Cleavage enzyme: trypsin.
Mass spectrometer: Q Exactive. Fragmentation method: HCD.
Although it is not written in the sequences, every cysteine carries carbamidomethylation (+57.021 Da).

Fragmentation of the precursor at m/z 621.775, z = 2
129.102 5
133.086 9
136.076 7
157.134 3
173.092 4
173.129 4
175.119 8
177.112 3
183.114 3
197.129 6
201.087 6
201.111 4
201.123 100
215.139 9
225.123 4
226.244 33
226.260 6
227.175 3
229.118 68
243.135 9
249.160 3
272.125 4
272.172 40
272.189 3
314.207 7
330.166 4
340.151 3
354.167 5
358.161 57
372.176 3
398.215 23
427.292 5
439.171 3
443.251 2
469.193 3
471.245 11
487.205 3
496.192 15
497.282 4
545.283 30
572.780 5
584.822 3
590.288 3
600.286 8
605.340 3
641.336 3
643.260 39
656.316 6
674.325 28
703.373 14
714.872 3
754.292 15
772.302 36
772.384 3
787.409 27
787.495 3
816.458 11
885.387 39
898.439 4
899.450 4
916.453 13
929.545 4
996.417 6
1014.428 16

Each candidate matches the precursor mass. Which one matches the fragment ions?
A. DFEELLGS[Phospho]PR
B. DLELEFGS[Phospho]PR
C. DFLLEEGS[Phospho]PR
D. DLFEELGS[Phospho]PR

DLELEFGS[Phospho]PR, option B. Matched b and y ions by option: 4 for A, 12 for B, 4 for C and 6 for D.

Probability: 0.99
Fragment ions:
175.12: y_1
201.12: a_2
215.14: internal LE-CO
225.12: internal LE-H2O
229.12: b_2
243.14: internal LE
272.17: y_2
330.17: a_3
340.15: b_3-H2O
354.17: internal ELE-H2O
358.16: b_3
372.18: internal ELE
398.22: y_4-H3PO4
439.17: y_3
443.25: a_4
471.25: b_4
496.19: y_4
545.28: y_5-H3PO4
572.78: p-H3PO4++
600.29: b_5
643.26: y_5
674.33: y_6-H3PO4
754.29: y_6-H2O
772.30: y_6
787.41: y_7-H3PO4
885.39: y_7
916.45: y_8-H3PO4
996.42: y_8-H2O
1014.43: y_8